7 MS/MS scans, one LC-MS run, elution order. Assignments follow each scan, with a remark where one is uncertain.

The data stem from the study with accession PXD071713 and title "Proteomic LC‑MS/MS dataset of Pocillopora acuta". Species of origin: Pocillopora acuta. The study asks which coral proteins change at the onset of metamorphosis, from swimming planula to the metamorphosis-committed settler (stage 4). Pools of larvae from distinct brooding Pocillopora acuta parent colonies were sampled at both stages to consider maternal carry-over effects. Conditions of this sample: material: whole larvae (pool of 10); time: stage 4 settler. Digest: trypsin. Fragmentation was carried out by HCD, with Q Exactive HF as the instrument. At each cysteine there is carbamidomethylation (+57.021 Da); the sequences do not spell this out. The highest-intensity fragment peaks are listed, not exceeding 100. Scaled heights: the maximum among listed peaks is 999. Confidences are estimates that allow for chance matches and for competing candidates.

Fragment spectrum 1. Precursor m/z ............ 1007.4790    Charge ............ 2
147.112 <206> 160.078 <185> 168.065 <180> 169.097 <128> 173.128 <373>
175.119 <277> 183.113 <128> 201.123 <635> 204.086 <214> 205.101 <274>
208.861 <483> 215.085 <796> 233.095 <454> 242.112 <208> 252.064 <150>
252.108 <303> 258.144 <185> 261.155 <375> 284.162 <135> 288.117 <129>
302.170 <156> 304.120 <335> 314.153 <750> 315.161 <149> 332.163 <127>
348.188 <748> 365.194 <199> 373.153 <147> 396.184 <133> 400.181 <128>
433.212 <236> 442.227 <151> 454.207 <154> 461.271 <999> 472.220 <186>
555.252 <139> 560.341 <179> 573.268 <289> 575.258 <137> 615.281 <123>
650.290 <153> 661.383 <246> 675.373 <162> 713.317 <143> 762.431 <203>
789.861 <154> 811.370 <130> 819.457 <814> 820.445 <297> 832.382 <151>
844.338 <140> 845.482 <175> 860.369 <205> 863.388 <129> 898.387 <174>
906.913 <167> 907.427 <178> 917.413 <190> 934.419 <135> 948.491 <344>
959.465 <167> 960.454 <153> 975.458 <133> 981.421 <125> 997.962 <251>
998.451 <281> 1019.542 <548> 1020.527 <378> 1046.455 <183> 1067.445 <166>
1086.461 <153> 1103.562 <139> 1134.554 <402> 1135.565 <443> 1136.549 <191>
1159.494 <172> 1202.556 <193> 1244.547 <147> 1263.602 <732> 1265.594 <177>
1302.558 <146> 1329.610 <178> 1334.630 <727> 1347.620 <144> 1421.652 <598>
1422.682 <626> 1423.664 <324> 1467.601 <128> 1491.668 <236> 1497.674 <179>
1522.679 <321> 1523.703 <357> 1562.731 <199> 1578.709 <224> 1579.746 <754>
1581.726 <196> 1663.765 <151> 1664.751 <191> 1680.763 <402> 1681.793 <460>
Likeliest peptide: MTVTGTSAEDAEGTTVLSNK as its M+2 isotope
Est. probability: 0.99
Matched intensity: 55%
Annotated peaks: y4 461.271 | y8 819.457 | b2-H2O 215.085 | y16 1579.746 | b3-H2O 314.153 | y3 348.188 | y12 1263.602 | y13 1334.630 | internal-TV 201.123 | y14 1421.652 | y10 1019.542 | b2 233.095 | y11 13C 1135.565 | y11 1134.554 | y17 1680.763 | y2 261.155 | internal-TV-CO 173.128 | y9 948.491 | b6-H2O 573.268 | a2 205.101 | prec-NH3++ 997.962 | y6 661.383 | b4 433.212 | y1 147.112 | b9-H2O 860.369 | y7 762.431 | y16-NH3 1562.731 | b17 1664.751 | b5-H2O 472.220 | internal-VTG 258.144 | b11-H2O 1046.455 | y5 560.341 | internal-TVT 302.170 | y17-NH3++ 832.382 | y17-NH3 1663.765 | internal-TVT-H2O 284.162 | internal-SAE 288.117 | internal-TV-H2O 183.113 | b3 332.163

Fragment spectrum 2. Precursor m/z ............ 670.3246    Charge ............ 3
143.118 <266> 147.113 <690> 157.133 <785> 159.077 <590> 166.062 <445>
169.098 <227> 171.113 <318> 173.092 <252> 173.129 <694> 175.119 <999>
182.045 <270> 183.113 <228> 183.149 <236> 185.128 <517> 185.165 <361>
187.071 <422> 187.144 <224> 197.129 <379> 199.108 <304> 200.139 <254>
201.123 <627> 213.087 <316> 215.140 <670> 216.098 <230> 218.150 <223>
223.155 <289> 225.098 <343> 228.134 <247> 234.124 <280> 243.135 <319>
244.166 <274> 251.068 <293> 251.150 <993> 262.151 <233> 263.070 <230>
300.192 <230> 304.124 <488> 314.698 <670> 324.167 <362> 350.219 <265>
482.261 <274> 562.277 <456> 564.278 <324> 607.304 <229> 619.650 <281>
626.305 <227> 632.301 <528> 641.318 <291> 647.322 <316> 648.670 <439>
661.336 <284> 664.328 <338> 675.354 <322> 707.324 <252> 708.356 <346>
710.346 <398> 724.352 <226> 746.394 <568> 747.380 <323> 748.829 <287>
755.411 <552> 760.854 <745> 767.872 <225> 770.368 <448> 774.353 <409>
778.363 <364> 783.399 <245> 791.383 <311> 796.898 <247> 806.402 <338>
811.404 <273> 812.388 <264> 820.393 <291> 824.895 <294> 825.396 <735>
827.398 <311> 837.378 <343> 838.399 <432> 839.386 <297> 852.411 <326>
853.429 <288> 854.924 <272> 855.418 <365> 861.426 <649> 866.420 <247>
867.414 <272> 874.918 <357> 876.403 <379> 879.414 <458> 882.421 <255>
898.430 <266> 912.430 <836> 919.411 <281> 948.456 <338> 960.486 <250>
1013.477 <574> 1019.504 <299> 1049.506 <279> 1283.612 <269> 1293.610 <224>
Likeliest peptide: IHVDKECLTSDDISTFK as its M+1 isotope
Est. probability: 0.99
Matched intensity: 16%
Annotated peaks: b2 251.150 | y8 912.430 | y7 825.396 | y1 147.113 | y9 1013.477 | y16+++ 632.301 | y15++ 879.414 | a2 223.155 | y4 482.261 | b3 350.219 | b7 882.421 | b12++ 707.324

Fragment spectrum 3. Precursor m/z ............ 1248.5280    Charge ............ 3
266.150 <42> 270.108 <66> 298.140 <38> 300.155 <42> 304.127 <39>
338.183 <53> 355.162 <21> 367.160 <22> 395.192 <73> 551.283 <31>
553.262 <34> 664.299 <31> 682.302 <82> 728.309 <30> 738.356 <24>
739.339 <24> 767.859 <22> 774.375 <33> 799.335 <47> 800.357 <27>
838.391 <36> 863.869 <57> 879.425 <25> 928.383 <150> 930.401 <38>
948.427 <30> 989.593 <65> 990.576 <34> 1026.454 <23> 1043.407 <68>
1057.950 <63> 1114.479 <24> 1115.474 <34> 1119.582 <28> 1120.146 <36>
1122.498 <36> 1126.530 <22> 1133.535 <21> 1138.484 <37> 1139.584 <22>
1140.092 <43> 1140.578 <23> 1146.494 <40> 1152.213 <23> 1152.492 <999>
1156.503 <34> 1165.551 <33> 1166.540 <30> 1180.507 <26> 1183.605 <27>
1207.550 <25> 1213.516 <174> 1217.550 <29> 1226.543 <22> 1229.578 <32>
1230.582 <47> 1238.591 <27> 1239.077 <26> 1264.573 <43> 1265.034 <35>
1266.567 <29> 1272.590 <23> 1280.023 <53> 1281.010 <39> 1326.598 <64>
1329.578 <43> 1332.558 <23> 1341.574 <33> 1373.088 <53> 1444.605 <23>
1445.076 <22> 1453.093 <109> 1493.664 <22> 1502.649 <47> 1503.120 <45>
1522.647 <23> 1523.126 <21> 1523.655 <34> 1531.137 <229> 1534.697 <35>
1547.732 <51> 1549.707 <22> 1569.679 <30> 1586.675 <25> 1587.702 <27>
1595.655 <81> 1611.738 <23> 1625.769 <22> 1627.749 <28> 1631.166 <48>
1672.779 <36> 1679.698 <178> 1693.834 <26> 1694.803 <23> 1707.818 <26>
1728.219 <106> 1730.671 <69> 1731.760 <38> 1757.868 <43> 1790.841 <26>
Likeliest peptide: GTEPPAEGVCSVEAEDRNDCGWIGIDEATCEYR as its M+1 isotope
Est. probability: 0.99
Matched intensity: 64%
Protein: P-type domain-containing protein (pdam_00002998, A0A3M6U7M1)
Annotated peaks: y30+++ 1152.492 | y26++ 1531.137 | y29++ 1679.698 | y10 1213.516 | y7 928.383 | y24++ 1453.093 | y30++ 1728.219 | b7 682.302 | y27++ 1595.655 | internal-EPPA 395.192 | y8 1043.407 | b3-H2O 270.108 | y11 1326.598 | y17++ 1057.950 | y2 338.183 | y21++ 1280.023 | y23++ 1373.088 | y28++ 1631.166 | y6 799.335 | y25++ 1502.649 | y22++ 1329.578 | internal-PPA 266.150 | internal-VEA 300.155 | internal-PAE 298.140 | y9-H2O 1138.484 | b9 838.391 | y18++ 1115.474 | b6 553.262 | y9 1156.503 | b25-H2O++ 1341.574 | internal-PPAEGV 551.283 | b7-H2O 664.299 | y5 728.309 | y13 1569.679 | y27-H2O++ 1586.675 | b8 739.339 | y26-NH3++ 1522.647 | y24-NH3++ 1444.605 | b4-H2O 367.160 | internal-PAEG 355.162

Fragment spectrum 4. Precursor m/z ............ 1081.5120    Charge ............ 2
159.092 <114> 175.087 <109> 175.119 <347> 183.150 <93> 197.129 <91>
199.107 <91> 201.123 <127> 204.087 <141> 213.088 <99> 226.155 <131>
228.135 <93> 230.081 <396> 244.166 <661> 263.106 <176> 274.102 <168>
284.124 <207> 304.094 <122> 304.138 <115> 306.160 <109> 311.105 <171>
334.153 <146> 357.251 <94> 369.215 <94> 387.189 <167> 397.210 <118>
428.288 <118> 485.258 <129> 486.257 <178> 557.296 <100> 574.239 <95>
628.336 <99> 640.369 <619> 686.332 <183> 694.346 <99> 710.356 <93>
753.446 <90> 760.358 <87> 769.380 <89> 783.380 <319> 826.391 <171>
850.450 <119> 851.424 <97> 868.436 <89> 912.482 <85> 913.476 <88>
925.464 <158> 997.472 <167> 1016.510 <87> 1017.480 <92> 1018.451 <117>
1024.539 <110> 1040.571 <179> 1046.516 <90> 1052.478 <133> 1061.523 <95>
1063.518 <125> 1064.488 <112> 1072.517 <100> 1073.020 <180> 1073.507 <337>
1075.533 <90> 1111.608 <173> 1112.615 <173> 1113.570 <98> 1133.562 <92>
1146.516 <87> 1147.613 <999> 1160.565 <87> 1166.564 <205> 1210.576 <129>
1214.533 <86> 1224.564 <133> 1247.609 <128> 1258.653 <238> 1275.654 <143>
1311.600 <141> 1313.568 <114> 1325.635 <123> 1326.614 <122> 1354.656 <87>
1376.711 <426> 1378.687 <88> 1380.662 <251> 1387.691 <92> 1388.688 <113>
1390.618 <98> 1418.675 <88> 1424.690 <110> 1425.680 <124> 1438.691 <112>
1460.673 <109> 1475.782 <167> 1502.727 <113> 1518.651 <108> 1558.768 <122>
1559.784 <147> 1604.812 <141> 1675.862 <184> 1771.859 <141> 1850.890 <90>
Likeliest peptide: YM[Oxidation]SGFGNEFASEALPDALPK as its M+2 isotope
Est. probability: 0.85
Next best: YM[Oxidation]SGFGN[Deamidated]EFASEALPDALPK as its M+1 isotope, 0.15
A deamidated peptide is hard to tell from a heavier isotope of the unmodified one.
Matched intensity: 22%
Protein: Homogentisate 1,2-dioxygenase (pdam_00011468, A0A3M6URR6)
Annotated peaks (best match): y2 244.166 | y6 640.369 | y12 1258.653 | y10 1040.571 | y11 1111.608 | y11 13C 1112.615 | b2 311.105 | y18++ 925.464 | y15 13C 1559.784 | y2-H2O 226.155 | y15 1558.768 | y4 428.288 | y13 13C 1388.688 | y13++ 694.346 | y3 357.251 | y13 1387.691 | y7 753.446

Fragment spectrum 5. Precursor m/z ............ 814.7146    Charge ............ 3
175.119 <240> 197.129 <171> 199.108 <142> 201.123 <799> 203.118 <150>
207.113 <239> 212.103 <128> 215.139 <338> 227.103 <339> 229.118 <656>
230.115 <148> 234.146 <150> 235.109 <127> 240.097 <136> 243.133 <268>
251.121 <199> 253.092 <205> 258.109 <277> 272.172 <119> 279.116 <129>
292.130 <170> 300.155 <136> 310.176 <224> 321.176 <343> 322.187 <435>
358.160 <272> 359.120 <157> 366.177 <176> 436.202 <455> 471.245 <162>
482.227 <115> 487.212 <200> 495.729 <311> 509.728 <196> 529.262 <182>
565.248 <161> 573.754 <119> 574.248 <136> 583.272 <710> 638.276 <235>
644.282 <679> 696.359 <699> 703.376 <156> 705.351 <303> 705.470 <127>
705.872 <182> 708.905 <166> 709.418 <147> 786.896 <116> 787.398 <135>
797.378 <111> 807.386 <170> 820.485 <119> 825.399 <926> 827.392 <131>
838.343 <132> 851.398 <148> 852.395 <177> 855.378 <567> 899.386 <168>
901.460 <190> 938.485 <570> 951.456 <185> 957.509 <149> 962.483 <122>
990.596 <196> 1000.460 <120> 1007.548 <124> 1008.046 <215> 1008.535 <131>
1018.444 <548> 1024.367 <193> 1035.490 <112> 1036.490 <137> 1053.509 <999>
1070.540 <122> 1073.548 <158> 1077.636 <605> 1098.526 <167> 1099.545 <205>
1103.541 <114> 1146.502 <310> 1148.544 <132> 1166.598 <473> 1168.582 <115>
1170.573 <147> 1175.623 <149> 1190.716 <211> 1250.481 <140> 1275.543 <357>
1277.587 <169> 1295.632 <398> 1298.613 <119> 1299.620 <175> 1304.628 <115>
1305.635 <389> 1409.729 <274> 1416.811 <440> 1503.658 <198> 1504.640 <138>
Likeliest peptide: FMIHDPNYQELDIEIFDSSK as its M+1 isotope
Est. probability: 0.99
Matched intensity: 56%
Annotated peaks: y9 1053.509 | y7 825.399 | internal-LD-CO 201.123 | y5 583.272 | y6 696.359 | b5 644.282 | internal-LD 229.118 | y8 938.485 | b7 855.378 | b8 1018.444 | y10 1166.598 | y4 436.202 | y11 1295.632 | b10 1275.543 | y3 321.176 | internal-EL-CO 215.139 | b9 1146.502 | internal-QE 258.109 | internal-ELD 358.160 | internal-EL 243.133 | b10++ 638.276 | internal-HD 253.092 | a2 251.121 | b12 1503.658 | b8++ 509.728 | b4 529.262 | internal-IHD 366.177 | y7-H2O 807.386 | internal-YQ 292.130 | internal-ELDI 471.245 | b9-NH3++ 565.248 | y2 234.146 | internal-QE-CO 230.115 | y9-NH3 1036.490 | internal-QE-H2O 240.097 | a7 827.392 | b2 279.116 | internal-PN 212.103 | b9++ 573.754 | y9-H2O 1035.490

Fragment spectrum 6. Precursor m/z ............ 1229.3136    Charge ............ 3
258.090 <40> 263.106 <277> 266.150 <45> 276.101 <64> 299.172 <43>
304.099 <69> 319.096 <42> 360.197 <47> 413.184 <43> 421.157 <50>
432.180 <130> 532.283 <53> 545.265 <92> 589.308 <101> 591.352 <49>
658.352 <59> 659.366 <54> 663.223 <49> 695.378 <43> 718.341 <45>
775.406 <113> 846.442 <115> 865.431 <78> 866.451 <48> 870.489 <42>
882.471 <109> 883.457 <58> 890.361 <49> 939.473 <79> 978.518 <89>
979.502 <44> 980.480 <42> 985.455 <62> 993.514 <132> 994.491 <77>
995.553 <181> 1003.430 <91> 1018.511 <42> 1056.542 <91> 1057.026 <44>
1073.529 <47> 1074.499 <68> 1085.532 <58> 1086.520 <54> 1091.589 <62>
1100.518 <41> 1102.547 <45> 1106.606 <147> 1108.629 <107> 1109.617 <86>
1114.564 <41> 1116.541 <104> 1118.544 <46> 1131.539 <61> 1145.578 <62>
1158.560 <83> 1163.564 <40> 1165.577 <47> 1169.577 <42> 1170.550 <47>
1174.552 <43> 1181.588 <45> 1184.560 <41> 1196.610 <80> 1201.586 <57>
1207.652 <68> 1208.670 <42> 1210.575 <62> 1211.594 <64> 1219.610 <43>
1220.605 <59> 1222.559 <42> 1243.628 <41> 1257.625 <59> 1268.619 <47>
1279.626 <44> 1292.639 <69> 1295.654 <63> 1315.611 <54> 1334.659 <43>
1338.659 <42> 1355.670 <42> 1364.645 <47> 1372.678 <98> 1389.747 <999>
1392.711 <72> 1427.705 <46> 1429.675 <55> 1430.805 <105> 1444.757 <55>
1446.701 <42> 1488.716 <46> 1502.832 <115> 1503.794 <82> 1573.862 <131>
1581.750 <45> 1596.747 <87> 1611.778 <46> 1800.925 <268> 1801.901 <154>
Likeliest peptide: ILELGGNNAIIVM[Oxidation]DDADLNLAIPSVLFASVGTAGQR as its M+2 isotope
Est. probability: 0.55
Next best: ILELGGNNAIIVM[Oxidation]DDADLN[Deamidated]LAIPSVLFASVGTAGQR as its M+1 isotope, 0.25; ILELGGNN[Deamidated]AIIVM[Oxidation]DDADLNLAIPSVLFASVGTAGQR as its M+1 isotope, 0.05
A deamidated peptide is hard to tell from a heavier isotope of the unmodified one.
Annotated peaks (best match): y14 1389.747 | b10 995.553 | y11 1106.606 | y10 993.514 | y16 1573.862 | y15 1502.832 | y9 846.442 | y8 775.406 | b9 882.471 | b11 1108.629 | y6 589.308 | b10-NH3 978.518 | b9-NH3 865.431 | y5 532.283 | y3 360.197 | y14++ 695.378 | internal-NAI 299.172

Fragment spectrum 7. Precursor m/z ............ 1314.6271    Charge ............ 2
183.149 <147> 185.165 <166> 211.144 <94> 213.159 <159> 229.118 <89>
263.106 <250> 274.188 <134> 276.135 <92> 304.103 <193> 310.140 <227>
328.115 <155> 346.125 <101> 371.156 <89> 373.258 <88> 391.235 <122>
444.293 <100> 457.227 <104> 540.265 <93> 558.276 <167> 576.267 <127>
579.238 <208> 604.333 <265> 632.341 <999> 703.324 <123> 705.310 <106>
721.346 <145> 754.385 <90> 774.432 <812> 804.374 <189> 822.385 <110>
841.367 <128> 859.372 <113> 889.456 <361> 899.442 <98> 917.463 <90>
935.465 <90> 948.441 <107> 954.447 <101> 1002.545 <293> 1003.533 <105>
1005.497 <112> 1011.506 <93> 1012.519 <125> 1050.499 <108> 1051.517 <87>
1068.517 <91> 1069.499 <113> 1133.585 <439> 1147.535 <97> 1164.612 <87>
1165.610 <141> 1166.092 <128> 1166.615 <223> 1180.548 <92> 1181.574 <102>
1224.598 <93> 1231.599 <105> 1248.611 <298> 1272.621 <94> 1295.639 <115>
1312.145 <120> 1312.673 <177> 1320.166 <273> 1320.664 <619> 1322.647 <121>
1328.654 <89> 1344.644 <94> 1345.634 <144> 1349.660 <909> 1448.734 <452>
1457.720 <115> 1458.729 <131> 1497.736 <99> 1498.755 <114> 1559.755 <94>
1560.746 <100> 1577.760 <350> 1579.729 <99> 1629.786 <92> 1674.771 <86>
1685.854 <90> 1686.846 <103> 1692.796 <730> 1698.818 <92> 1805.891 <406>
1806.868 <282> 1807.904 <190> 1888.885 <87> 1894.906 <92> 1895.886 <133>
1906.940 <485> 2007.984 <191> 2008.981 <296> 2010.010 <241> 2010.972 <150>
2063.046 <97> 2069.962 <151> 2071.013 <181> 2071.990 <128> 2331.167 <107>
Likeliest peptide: LVEDTYTLDEVTDMLDGLCAVVR as its M+1 isotope
Est. probability: 0.99
Matched intensity: 47%
Annotated peaks: y12 1349.660 | y7 774.432 | y15 1692.796 | y17 1906.940 | y13 1448.734 | y10 1133.585 | y16 1805.891 | y8 889.456 | y14 1577.760 | y11 1248.611 | y9 1002.545 | y5 604.333 | b7-H2O 804.374 | b5 558.276 | a2 185.165 | b2 213.159 | internal-EDT-H2O 328.115 | y18 2069.962 | b6 721.346 | y2 274.188 | b6-H2O 703.324 | b7 822.385 | b9 1050.499 | y11-NH3 1231.599 | b4 457.227 | internal-EDT 346.125 | y4 444.293 | y14-NH3 1560.746 | y14-H2O 1559.755 | b5-H2O 540.265 | b8-H2O 917.463 | b8 935.465 | internal-VE 229.118 | y3 373.258 | y17-H2O 1888.885 | y15-H2O 1674.771